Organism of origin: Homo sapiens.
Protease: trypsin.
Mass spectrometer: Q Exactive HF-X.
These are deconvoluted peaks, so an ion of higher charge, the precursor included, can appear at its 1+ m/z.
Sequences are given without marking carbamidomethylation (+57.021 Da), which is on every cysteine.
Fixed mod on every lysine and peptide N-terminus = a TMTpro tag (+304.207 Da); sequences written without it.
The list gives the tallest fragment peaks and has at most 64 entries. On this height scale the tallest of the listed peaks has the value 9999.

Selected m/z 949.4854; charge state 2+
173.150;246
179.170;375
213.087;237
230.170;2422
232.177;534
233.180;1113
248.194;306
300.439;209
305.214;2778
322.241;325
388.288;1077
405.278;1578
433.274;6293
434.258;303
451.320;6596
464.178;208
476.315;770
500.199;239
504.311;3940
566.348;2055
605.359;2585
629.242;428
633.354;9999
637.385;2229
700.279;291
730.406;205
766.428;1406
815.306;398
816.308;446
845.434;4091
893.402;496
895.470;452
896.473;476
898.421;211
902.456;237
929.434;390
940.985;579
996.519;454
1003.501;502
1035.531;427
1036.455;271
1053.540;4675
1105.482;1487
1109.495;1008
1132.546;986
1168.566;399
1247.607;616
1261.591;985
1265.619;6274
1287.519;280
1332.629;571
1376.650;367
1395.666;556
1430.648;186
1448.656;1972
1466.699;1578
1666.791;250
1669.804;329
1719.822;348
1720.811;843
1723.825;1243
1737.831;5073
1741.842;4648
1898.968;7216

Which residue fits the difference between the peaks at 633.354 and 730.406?
Gap of 97.052 observed, consistent with residue mass 97.053 for proline (P).

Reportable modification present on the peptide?
No modifications to list.

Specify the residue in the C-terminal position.
K, that is, lysine.

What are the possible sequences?
- QAEPDGTEEADK | 99%

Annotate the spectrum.
451.320	y1
566.348	y2
637.385	y3
766.428	y4
895.470	y5
996.519	y6
1053.540	y7
1168.566	y8
1265.619	y9
433.274	b1
504.311	b2
633.354	b3
730.406	b4
845.434	b5
902.456	b6
1003.501	b7
1132.546	b8
1261.591	b9
1332.629	b10
1035.531	y7-H2O
1247.607	y9-H2O
1376.650	y10-H2O
405.278	a1
476.315	a2
605.359	a3
213.087	internal-PD
500.199	internal-PDGTE
629.242	internal-PDGTEE
305.214	cleaved tag
896.473	y5 M+1

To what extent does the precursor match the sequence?
Calc. m/z 949.4854, error 0.0 ppm.